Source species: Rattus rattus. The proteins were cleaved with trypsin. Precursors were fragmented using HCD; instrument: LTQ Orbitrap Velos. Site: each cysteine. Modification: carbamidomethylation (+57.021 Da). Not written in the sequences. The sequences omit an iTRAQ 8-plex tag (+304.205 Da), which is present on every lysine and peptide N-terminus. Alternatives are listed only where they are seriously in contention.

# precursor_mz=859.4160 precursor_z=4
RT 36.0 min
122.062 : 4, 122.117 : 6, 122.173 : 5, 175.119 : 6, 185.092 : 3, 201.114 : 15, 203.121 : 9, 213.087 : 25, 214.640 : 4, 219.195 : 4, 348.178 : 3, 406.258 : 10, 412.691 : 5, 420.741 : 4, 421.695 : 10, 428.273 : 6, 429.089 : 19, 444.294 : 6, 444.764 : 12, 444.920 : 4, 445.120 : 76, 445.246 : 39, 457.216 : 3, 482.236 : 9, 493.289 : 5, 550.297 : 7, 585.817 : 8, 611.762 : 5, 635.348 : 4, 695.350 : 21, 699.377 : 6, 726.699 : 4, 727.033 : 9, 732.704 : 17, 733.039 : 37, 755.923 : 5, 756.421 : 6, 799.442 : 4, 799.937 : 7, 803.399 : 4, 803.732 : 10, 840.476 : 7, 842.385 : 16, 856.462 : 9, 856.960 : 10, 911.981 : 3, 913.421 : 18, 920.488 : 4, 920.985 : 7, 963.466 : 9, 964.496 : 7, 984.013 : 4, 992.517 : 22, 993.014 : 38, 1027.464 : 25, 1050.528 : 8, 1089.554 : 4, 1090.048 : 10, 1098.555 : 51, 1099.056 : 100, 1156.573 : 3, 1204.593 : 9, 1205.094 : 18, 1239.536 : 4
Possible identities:
* TSSDM[Oxidation]ANPDPDGSQNSLQVAPTVTSGEPRR (prob. 0.99)
Calculated mass: 3433.6323 Da
Mass error: +0.8 ppm
Bonds covered: 18 of 29
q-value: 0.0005
What each peak is: 175.119: y1, 214.640: y3++, 406.258: b1, 428.273: y3, 493.289: b2, 550.297: y10++, 585.817: y11++, 635.348: y12++, 695.350: b4, 699.377: y13++, 732.704: y21+++, 733.039: y21+++ iso1, 755.923: y14++, 756.421: y14++ iso1, 799.442: y15++, 799.937: y15++ iso1, 803.399: y23+++, 803.732: y23+++ iso1, 842.385: b5, 856.462: y16++, 856.960: y16++ iso1, 911.981: y17-NH3++, 913.421: b6, 920.488: y17++, 920.985: y17++ iso1, 963.466: b7-CH4SO, 992.517: y19++, 993.014: y19++ iso1, 1027.464: b7, 1089.554: y21-H2O++, 1090.048: y21-NH3++, 1098.555: y21++, 1099.056: y21++ iso1, 1204.593: y23++, 1205.094: y23++ iso1, 1239.536: b9